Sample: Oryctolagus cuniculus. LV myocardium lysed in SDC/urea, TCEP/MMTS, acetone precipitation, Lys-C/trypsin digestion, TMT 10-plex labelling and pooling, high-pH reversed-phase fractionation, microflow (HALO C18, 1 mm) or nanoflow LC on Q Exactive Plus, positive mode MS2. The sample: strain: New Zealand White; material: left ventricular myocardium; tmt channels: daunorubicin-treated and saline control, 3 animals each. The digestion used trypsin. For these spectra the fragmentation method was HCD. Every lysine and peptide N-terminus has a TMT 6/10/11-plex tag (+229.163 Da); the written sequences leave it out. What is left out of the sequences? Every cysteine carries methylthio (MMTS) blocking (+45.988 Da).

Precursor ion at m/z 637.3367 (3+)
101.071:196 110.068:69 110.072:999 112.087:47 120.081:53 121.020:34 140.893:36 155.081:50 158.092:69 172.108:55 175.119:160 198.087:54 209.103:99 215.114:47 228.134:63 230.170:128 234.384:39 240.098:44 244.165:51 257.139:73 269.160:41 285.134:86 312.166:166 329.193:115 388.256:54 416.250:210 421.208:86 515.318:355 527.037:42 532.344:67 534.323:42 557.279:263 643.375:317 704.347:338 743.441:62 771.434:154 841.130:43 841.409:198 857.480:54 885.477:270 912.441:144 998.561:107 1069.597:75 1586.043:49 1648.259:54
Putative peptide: WVQQNIAHFGGNPGR, probability 0.99
Modifications: only the fixed ones
Calculated mass: 1908.9910 Da
Precursor mass error: -1.4 ppm
Bond coverage: 11 of 14
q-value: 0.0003
Annotated peaks:
110.072,immonium H
515.318,b2+
704.347,y7+
643.375,b3+
885.477,b5+
557.279,y6+
416.250,b1+
841.409,y8+
101.071,immonium Q
312.166,y3-NH3+
175.119,y1+
771.434,b4+
912.441,y9+
230.170,cleaved tag
329.193,y3+
998.561,b6+
209.103,int. AH
421.208,y8++
285.134,int. HF
1069.597,b7+
257.139,int. HF-CO
158.092,y1-NH3+
228.134,int. VQ
743.441,a4+
388.256,a1+
857.480,a5+
120.081,immonium F
155.081,int. PG
112.087,immonium R-NH3
215.114,y2-NH3+